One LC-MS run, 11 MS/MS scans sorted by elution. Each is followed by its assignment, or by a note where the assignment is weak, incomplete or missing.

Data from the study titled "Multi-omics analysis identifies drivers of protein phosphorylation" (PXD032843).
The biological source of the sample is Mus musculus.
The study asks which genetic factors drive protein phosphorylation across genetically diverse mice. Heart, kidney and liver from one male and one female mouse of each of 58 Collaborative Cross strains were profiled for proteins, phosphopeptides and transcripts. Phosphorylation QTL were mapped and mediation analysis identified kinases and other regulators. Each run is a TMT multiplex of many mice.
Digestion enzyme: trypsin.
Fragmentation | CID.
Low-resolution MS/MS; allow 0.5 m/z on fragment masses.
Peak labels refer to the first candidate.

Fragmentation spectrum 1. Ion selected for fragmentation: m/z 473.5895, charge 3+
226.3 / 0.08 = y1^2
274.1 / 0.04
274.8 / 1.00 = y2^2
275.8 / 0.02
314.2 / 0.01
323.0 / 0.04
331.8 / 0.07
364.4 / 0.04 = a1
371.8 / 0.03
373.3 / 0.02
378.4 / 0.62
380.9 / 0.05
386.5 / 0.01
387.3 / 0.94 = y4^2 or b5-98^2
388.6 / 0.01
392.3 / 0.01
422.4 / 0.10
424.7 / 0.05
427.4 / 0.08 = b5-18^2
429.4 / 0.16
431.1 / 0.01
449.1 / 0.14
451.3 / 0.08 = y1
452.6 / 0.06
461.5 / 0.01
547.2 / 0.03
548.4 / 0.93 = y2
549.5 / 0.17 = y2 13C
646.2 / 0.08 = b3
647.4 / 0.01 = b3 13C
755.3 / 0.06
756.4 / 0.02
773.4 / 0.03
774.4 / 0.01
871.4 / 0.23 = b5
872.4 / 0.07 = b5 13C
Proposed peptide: [TMTpro]-SSS[Phospho]PQPK[TMTpro] - 50%; [TMTpro]-SS[Phospho]SPQPK[TMTpro] - 40%
The fragments leave the site open.
Measured neutral mass: 1417.747 Da

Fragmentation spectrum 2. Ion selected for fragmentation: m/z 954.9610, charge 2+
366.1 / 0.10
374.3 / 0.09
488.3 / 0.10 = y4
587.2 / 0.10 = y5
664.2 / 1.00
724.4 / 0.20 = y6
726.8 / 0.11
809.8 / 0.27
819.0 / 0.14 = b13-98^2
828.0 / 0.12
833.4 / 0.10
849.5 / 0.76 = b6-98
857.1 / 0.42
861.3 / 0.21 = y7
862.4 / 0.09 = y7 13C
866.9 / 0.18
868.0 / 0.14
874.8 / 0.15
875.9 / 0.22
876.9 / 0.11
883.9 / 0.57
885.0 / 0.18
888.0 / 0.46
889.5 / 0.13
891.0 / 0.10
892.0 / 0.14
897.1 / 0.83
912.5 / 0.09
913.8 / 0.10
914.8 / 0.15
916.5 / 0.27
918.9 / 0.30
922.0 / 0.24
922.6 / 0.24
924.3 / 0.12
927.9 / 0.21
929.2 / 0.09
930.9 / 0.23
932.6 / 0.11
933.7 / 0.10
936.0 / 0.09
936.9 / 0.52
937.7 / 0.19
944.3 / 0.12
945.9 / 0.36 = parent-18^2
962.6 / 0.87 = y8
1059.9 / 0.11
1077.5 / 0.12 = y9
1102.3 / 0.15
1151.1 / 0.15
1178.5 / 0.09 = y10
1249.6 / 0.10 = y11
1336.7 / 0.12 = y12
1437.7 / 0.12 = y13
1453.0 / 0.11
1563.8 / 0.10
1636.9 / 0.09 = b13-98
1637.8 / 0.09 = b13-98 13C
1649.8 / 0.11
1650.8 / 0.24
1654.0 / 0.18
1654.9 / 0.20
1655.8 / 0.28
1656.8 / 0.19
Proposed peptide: [TMTpro]-S[Phospho]TSATDTHHVELAR - 95%
Modifications: a TMTpro tag on the N-terminus and phosphorylation on S1; Calculated monoisotopic mass: 1907.9063 Da; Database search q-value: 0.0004; Measured neutral mass: 1907.907 Da

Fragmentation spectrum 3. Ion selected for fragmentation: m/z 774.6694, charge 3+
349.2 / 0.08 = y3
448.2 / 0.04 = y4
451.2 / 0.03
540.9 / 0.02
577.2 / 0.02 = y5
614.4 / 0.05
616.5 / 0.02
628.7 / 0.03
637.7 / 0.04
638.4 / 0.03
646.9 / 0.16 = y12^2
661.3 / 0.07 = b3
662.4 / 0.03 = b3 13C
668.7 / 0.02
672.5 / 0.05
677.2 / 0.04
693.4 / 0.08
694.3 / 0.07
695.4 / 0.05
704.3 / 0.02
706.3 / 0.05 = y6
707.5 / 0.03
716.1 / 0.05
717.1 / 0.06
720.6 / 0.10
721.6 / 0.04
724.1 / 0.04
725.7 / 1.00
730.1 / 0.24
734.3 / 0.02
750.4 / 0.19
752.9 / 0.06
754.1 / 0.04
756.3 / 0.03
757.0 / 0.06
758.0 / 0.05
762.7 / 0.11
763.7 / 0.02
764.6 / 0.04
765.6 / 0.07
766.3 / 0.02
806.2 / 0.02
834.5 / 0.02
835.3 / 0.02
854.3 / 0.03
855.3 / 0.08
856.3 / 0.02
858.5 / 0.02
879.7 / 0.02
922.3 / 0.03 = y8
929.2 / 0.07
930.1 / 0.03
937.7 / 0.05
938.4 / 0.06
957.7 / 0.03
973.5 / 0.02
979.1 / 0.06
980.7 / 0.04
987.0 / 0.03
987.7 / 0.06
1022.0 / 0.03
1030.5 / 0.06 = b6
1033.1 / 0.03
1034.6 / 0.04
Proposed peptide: [TMTpro]-LQDS[Phospho]SDPDTGSEEEVSSR - 55%; [TMTpro]-LQDSS[Phospho]DPDTGSEEEVSSR - 45%
The fragments leave the site open.
Measured neutral mass: 2320.986 Da

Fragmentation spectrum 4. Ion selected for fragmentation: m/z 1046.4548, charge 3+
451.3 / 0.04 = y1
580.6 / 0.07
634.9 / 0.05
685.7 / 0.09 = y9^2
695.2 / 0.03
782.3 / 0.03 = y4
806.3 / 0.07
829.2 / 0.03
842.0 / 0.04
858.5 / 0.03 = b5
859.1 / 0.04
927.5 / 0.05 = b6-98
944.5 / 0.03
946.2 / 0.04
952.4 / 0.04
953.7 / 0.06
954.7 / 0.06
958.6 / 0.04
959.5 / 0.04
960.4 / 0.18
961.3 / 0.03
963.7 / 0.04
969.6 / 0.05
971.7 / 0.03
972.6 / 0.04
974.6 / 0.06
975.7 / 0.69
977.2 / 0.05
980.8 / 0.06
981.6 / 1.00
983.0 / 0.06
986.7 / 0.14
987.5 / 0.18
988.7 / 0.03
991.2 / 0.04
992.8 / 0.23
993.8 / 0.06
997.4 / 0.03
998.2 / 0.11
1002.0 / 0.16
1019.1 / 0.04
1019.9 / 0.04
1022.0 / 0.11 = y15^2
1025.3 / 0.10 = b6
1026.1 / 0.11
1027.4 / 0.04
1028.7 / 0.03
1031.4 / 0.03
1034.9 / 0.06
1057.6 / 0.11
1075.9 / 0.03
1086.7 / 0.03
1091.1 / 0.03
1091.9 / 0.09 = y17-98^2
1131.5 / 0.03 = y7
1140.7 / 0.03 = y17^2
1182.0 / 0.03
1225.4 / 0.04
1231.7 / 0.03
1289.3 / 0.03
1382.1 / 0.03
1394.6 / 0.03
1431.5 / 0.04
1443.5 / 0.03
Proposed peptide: [TMTpro]-ASS[Phospho]IDS[Phospho]ASNTELQTHDM[Oxidation]SSDEK[TMTpro] - 40%; [TMTpro]-AS[Phospho]SIDS[Phospho]ASNTELQTHDM[Oxidation]SSDEK[TMTpro] - 30%
The fragments leave the site open.
Measured neutral mass: 3136.343 Da

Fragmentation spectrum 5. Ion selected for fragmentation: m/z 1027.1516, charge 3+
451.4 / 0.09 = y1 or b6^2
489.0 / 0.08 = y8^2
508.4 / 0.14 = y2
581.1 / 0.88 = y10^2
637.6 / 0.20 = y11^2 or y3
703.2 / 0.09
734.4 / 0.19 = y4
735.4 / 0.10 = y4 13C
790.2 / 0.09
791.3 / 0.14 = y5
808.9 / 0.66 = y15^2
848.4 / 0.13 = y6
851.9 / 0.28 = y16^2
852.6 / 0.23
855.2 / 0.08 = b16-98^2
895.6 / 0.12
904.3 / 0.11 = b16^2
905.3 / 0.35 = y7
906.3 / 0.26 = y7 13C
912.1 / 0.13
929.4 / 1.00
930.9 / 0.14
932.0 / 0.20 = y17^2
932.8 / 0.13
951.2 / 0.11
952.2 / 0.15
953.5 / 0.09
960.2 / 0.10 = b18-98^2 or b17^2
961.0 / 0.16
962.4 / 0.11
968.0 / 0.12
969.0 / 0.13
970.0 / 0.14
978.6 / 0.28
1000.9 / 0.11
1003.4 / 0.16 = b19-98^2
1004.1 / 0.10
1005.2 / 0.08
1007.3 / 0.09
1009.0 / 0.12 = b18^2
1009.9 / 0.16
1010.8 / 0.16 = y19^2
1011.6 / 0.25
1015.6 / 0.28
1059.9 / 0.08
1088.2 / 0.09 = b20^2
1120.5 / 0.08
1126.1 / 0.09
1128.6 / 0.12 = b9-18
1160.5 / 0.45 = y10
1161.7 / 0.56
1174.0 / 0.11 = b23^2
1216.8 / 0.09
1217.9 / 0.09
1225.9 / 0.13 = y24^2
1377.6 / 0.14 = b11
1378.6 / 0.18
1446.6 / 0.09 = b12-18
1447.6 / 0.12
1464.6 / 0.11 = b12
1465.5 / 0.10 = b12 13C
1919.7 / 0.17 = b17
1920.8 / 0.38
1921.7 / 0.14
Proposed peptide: [TMTpro]-TGS[Phospho]PSSSASAC[Carbamidomethyl]SPGGMLPSAGGGPEGK[TMTpro] - 55%; [TMTpro]-TGSPS[Phospho]SSASAC[Carbamidomethyl]SPGGMLPSAGGGPEGK[TMTpro] - 15%; [TMTpro]-TGSPSS[Phospho]SASAC[Carbamidomethyl]SPGGMLPSAGGGPEGK[TMTpro] - 10%; [TMTpro]-TGSPSSS[Phospho]ASAC[Carbamidomethyl]SPGGMLPSAGGGPEGK[TMTpro] - 5%
The fragments leave the site open.
Measured neutral mass: 3078.433 Da

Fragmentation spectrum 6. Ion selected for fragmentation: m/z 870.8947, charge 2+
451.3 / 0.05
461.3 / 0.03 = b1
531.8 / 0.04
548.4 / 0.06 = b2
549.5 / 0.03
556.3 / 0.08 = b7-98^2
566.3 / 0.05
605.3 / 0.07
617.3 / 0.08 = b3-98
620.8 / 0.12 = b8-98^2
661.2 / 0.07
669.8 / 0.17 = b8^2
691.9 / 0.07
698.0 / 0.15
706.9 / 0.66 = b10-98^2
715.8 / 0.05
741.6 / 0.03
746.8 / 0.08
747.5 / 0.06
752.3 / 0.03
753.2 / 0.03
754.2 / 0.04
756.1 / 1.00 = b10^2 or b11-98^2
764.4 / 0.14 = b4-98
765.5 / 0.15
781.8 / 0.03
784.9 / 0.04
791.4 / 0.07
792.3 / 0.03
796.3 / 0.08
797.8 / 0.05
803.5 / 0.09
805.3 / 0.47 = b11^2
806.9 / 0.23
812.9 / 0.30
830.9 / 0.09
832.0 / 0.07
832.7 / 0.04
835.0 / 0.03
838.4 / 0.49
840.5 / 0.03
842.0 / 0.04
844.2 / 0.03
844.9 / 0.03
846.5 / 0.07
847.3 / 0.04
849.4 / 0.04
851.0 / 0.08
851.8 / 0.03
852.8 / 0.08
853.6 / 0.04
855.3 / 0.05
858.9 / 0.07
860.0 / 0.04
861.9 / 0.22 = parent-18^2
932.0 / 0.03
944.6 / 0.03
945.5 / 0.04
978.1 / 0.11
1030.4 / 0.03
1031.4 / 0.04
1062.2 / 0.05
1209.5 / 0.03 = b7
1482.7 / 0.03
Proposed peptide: [TMTpro]-RSS[Phospho]FSMEEGDVL - 50%; [TMTpro]-RS[Phospho]SFSMEEGDVL - 25%; [TMTpro]-RSSFS[Phospho]MEEGDVL - 20%
The fragments leave the site open.
Measured neutral mass: 1739.775 Da

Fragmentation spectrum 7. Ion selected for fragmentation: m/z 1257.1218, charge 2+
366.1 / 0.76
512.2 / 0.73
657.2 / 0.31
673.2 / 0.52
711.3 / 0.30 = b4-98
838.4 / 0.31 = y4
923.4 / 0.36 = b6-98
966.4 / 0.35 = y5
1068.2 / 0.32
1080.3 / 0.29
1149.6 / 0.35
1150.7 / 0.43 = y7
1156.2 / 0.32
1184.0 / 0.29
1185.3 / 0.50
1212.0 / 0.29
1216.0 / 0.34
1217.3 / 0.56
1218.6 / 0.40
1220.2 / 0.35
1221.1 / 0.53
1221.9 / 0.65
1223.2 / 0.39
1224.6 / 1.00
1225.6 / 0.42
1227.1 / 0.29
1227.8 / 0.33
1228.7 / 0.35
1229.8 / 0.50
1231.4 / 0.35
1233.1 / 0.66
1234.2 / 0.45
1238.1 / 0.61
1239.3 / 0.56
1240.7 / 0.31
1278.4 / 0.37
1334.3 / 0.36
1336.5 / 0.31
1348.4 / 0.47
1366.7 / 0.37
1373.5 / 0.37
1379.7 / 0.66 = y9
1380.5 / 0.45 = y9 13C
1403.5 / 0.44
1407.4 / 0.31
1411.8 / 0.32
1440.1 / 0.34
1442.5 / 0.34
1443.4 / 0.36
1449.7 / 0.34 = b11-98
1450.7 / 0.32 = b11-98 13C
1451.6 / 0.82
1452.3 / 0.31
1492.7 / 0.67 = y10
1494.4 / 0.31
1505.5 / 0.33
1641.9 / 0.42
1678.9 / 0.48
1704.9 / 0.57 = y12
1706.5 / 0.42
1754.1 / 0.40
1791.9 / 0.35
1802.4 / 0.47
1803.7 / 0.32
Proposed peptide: [TMTpro]-SYSS[Phospho]PDITQALQEEEK[TMTpro] - 70%; [TMTpro]-S[Phospho]YSSPDITQALQEEEK[TMTpro] - 15%; [TMTpro]-SYS[Phospho]SPDITQALQEEEK[TMTpro] - 10%
The fragments leave the site open.
Measured neutral mass: 2512.229 Da

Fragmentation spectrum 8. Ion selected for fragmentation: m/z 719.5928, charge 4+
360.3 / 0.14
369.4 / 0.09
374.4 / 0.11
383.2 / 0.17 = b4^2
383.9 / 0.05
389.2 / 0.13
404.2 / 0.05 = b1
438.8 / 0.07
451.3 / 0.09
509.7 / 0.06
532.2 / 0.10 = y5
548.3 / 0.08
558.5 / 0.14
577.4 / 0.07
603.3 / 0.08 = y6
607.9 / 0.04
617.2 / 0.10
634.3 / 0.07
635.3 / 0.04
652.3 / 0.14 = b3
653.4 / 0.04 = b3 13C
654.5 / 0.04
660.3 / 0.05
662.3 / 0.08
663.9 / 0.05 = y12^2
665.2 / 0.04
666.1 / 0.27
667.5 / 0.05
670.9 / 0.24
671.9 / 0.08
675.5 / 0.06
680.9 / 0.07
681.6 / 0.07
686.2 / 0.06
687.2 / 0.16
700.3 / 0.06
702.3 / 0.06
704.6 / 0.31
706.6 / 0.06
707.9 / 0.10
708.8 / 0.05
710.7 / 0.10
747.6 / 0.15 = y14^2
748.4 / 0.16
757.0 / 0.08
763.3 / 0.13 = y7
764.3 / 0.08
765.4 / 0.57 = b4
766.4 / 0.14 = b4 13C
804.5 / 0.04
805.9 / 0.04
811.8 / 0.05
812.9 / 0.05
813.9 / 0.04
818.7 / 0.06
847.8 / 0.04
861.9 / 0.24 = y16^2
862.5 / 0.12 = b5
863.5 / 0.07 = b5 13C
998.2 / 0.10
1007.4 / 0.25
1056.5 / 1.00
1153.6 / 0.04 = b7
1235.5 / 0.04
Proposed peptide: [TMTpro]-VM[Oxidation]TIPYQPMPASS[Phospho]PVIC[Carbamidomethyl]AGGQDR - 90%; [TMTpro]-VM[Oxidation]TIPYQPMPAS[Phospho]SPVIC[Carbamidomethyl]AGGQDR - 10%
The fragments leave the site open.
Modifications: a TMTpro tag on the N-terminus, oxidation on M2, phosphorylation on S13 and carbamidomethylation on C17; Calculated monoisotopic mass: 2874.3440 Da; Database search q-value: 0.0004; Measured neutral mass: 2874.342 Da

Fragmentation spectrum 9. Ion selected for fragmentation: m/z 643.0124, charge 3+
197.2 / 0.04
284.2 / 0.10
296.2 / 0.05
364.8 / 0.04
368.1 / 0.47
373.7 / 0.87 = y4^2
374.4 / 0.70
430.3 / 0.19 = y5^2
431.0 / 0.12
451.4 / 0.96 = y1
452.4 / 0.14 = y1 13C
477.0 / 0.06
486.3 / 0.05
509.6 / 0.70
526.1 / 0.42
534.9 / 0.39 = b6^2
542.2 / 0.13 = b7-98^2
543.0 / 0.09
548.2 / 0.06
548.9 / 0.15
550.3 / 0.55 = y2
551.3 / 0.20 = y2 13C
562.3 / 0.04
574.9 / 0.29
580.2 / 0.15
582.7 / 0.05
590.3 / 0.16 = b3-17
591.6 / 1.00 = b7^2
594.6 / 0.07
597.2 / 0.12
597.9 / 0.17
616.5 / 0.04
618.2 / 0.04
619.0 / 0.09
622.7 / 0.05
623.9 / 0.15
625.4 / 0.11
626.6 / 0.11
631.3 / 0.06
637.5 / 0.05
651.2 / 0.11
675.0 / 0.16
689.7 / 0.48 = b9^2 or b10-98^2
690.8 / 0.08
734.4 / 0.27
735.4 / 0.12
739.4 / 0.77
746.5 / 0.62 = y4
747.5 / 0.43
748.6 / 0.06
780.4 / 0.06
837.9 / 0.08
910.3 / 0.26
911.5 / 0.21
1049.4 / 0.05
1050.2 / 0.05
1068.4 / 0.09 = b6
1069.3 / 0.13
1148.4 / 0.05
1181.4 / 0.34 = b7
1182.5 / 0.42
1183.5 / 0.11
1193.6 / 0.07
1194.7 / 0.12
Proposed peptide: [TMTpro]-TNSM[Oxidation]S[Phospho]FLPVVK[TMTpro] - 50%; [TMTpro]-TNS[Phospho]M[Oxidation]SFLPVVK[TMTpro] - 30%; [TMTpro]-T[Phospho]NSM[Oxidation]SFLPVVK[TMTpro] - 10%
The fragments leave the site open.
Measured neutral mass: 1926.015 Da

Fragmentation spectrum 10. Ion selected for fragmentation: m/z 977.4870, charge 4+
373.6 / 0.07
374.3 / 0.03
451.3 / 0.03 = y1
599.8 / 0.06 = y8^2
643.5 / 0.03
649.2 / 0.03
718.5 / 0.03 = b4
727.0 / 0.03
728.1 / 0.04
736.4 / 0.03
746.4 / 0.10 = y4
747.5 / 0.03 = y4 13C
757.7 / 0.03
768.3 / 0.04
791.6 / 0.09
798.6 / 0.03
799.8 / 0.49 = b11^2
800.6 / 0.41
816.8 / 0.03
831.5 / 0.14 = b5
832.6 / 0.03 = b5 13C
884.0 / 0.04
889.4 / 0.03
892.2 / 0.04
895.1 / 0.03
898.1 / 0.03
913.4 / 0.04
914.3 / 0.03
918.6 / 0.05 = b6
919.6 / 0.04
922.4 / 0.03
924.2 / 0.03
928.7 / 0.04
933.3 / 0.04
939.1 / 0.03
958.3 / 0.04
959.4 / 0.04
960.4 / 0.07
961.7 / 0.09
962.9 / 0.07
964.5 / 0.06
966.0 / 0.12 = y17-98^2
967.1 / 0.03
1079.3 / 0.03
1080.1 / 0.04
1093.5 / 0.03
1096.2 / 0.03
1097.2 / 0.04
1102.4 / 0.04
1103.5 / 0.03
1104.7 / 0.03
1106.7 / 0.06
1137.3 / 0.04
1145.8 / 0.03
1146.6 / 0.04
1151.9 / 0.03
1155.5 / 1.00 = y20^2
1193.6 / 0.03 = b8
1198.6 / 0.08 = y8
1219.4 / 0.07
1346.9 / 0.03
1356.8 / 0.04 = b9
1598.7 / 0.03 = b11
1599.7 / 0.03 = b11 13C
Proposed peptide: [TMTpro]-LAQTLSC[Carbamidomethyl]DYNQPSPEVVSVAASSPTSS[Phospho]PPTK[TMTpro] - 95%
Modifications: a TMTpro tag on the N-terminus, carbamidomethylation on C7, phosphorylation on S27 and a TMTpro tag on K31; Calculated monoisotopic mass: 3905.9255 Da; Measured neutral mass: 3905.919 Da

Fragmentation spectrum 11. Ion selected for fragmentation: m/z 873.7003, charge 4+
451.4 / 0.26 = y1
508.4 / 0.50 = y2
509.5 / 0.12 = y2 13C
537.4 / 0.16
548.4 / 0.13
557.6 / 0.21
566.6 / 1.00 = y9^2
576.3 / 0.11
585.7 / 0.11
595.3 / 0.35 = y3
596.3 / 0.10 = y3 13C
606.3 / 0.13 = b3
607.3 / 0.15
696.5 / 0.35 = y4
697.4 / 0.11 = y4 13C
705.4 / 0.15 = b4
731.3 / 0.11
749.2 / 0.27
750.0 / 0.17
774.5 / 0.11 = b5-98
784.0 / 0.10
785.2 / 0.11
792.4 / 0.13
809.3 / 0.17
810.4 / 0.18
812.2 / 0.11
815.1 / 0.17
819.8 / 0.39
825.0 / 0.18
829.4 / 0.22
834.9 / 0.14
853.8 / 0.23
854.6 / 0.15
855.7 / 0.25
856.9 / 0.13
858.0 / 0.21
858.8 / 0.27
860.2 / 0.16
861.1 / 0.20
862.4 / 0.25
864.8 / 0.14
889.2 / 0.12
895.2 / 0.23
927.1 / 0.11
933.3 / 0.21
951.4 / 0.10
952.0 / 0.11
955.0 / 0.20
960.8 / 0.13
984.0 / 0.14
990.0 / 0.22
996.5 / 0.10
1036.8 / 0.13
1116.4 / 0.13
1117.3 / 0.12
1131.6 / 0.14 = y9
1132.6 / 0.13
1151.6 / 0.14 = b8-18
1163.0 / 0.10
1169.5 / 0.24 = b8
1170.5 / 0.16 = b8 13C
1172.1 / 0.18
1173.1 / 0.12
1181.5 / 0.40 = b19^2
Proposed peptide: [TMTpro]-TEAVS[Phospho]PTVSQLSAVFENSEPPGALTSGK[TMTpro] - 35%; [TMTpro]-TEAVSPTVS[Phospho]QLSAVFENSEPPGALTSGK[TMTpro] - 20%; [TMTpro]-TEAVSPT[Phospho]VSQLSAVFENSEPPGALTSGK[TMTpro] - 20%; [TMTpro]-TEAVSPTVSQLS[Phospho]AVFENSEPPGALTSGK[TMTpro] - 10%
The fragments leave the site open.
Measured neutral mass: 3490.772 Da